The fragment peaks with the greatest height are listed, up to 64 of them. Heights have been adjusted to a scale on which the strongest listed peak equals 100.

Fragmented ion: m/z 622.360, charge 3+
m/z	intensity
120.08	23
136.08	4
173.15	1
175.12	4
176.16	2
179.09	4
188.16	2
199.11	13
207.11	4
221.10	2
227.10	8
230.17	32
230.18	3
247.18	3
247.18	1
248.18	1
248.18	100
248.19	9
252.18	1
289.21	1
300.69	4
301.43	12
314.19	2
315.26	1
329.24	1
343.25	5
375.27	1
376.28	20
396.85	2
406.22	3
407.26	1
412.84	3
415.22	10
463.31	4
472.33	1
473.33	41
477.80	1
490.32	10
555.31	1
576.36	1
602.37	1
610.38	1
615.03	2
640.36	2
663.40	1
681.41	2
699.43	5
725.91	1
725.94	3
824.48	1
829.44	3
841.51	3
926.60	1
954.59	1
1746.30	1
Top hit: (+229.16)-LFHSDLIEAFSK(+229.16) (firm)
Modified residues: a TMT 6/10/11-plex tag on the N-terminus and a TMT 6/10/11-plex tag on K12
Backbone bonds with an ion: 8 of 11
Protein: Fatty acid 2-hydroxylase (Fa2h, Q5MPP0)
Organism: Mus musculus
Measured neutral mass: 1864.058 Da
Identified fragments:
120.08	23	imm. F
136.08	4	?
173.15	1	?
175.12	4	?
176.16	2	?
179.09	4	?
188.16	2	?
199.11	13	?
207.11	4	?
221.10	2	?
227.10	8	?
230.17	32	whole tag
230.18	3	?
247.18	3	?
247.18	1	?
248.18	1	?
248.18	100	?
248.19	9	?
252.18	1	?
289.21	1	?
300.69	4	?
301.43	12	?
314.19	2	b(3)^2
315.26	1	a(1)
329.24	1	?
343.25	5	b(1)
375.27	1	?
376.28	20	y(1)
396.85	2	?
406.22	3	b(5)-H2O^2
407.26	1	?
412.84	3	?
415.22	10	b(5)^2
463.31	4	y(2)
472.33	1	?
473.33	41	?
477.80	1	?
490.32	10	b(2)
555.31	1	?
576.36	1	?
602.37	1	?
610.38	1	y(3)
615.03	2	?
640.36	2	?
663.40	1	y(4)-H2O
681.41	2	y(4)
699.43	5	?
725.91	1	?
725.94	3	?
824.48	1	?
829.44	3	b(5)
841.51	3	?
926.60	1	?
954.59	1	?
1746.30	1	?

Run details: Sample from Mus musculus. Sample details: run type: fraction series; material: hippocampus; time: 12 months of age; extract: RIPA-insoluble fraction (8 M urea, 2% SDS); tmt mix: wild type and N40K transgenic; fraction: 33. The proteins underwent trypsin digestion. Acquisition: HCD on Q Exactive HF.